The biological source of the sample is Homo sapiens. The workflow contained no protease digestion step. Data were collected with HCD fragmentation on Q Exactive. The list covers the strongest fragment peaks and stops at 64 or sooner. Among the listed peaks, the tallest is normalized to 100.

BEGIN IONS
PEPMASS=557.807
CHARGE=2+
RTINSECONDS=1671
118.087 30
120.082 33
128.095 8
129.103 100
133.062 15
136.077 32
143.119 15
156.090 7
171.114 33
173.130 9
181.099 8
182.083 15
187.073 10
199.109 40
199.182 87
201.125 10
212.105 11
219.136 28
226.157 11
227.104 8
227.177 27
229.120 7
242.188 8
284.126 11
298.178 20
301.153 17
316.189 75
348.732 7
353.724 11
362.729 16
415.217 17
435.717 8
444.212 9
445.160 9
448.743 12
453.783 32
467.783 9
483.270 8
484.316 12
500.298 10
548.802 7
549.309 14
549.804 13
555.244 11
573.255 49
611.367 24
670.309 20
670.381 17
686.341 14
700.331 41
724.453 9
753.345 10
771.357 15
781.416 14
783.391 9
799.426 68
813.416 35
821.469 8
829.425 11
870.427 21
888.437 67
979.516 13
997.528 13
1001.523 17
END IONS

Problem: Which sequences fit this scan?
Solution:
#1 LLKEGEEPTV 0.99

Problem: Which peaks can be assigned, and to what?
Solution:
y1 +V: 118.087
y2 +T: 219.136
y3 +P: 316.189
y8: 888.437
y9 +L: 1001.523
b2 +LL: 227.177
b4 +KE: 484.316
b6 +GE: 670.381
b7 +E: 799.426
b8²⁺ +P: 448.743
b9 +T: 997.528
y2-H2O: 201.125
y3-H2O: 298.178
y8-H2O: 870.427
y8-H2O²⁺: 435.717
b7-H2O: 781.416
b9-H2O: 979.516
a2: 199.182
parent-H2O²⁺: 548.802
PT-CO internal: 171.114
PT-H2O internal: 181.099
EG internal: 187.073
PT internal: 199.109
EP internal: 227.104
LK internal: 242.188
KEGE internal: 444.212
EGEE internal: 445.160